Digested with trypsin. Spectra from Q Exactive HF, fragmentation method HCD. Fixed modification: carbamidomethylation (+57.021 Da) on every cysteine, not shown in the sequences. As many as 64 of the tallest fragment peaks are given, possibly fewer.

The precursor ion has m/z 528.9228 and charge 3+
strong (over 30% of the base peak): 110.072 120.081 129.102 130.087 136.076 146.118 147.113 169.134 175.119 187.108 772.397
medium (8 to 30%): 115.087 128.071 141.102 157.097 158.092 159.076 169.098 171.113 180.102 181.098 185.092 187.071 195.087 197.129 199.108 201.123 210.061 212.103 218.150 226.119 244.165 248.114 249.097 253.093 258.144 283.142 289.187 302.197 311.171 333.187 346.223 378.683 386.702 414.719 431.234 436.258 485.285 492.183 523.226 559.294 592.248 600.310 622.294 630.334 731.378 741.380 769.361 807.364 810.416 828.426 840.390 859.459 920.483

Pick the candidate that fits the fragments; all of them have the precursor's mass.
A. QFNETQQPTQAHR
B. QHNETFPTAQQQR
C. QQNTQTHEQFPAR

Final answer: B, QHNETFPTAQQQR. Matched b and y ions by option: 1 for A, 7 for B and 1 for C.

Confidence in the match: confident, 99%
Explained peaks: imm(H) at 110.07 | imm(F) at 120.08 | y1 at 175.12 | y5 at 630.33 | y6 at 731.38 | y7 at 828.43 | y4 at 559.29 | b2-18 at 248.11 | y7^2 at 414.72 | y3 at 431.23 | b2-17 at 249.10 | y7-18 at 810.42 | b4-17 at 492.18 | b5-18 at 592.25 | y1-17 at 158.09